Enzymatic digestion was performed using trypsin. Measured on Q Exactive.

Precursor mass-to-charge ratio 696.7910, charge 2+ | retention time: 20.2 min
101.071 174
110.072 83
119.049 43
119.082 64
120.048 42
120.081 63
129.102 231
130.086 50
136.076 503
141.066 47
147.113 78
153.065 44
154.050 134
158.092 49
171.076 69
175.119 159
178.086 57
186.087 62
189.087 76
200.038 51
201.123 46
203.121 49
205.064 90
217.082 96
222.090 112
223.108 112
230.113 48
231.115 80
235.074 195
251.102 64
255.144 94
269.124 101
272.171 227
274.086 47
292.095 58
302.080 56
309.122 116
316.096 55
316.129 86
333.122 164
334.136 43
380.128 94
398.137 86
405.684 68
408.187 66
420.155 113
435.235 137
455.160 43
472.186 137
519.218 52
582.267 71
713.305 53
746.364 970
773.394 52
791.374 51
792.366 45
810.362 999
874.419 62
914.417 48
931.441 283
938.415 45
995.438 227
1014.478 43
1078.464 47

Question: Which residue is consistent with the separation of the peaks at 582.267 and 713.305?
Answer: That is a gap of 131.038, so it matches methionine (M) (residue mass 131.040).

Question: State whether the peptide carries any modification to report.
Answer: Yes. Modification list: oxidation on M3 and oxidation on M8.

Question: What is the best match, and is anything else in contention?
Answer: YSM[Oxidation]GQPMM[Oxidation]YPR (confidence 85%) or YSM[Oxidation]GQPM[Oxidation]MYPR (confidence 15%)
Positional isomers that this scan does not fully resolve.

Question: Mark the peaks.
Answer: 101.071 imm Q; 136.076 imm Y; 158.092 y1-NH3; 175.119 y1; 223.108 a2; 251.102 b2; 255.144 y2-NH3; 272.171 y2; 274.086 int. SM[Oxidation]G-H2O; 292.095 int. SM[Oxidation]G; 333.122 int. M[Oxidation]GQ; 334.136 b3-CH4SO; 380.128 b3-H2O; 398.137 b3; 405.684 y6++; 420.155 int. SM[Oxidation]GQ; 435.235 y3; 455.160 b4; 519.218 b5-CH4SO; 582.267 y4; 713.305 y5; 746.364 y6-CH4SO; 810.362 y6; 874.419 y7-CH4SO; 931.441 y8-CH4SO; 938.415 y7; 995.438 y8